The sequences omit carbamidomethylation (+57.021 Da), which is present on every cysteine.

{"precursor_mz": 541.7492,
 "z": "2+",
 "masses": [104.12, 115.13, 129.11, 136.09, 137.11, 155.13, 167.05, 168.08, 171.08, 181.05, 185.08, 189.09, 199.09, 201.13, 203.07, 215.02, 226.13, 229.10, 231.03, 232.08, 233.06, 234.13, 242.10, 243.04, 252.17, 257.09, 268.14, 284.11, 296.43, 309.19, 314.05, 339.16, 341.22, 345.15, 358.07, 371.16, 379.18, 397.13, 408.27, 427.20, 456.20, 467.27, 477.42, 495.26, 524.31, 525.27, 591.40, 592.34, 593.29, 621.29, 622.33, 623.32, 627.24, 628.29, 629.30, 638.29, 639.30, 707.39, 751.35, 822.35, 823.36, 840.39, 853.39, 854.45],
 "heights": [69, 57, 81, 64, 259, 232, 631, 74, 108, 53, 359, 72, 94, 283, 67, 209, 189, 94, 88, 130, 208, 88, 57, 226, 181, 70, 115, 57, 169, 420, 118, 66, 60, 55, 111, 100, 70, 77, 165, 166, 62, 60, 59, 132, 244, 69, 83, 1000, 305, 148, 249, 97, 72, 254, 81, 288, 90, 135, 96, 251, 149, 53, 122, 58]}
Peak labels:
m/z 155.13: y1
m/z 252.17: y2
m/z 309.19: y3
m/z 408.27: y4
m/z 495.26: y5
m/z 592.34: y6
m/z 707.39: y7
m/z 822.35: y8
m/z 137.11: y1-H2O
m/z 345.15: y7-H2O 2+
m/z 243.04: b2-H2O
m/z 358.07: b3-H2O
m/z 233.06: a2
m/z 104.12: Imm-M
m/z 593.29: y6 isotope
m/z 823.36: y8 isotope
Match: EMDDPSVGPK(+8.01)
Posterior probability: 0.99
Mods: a heavy SILAC label on K10
Theoretical neutral mass: 1081.4841 Da
Precursor error: -0.3 ppm
Explained intensity: 39%
From protein: Splicing factor 3B subunit 2 (SF3B2, Q13435)
Species: Homo sapiens
Neutral mass: 1081.484 Da

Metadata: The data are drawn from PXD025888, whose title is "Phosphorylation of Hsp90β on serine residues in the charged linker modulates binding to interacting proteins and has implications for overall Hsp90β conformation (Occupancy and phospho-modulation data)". Source organism: Homo sapiens. Run on Orbitrap Fusion. Fragment masses are of low resolution, good to about 0.5 m/z.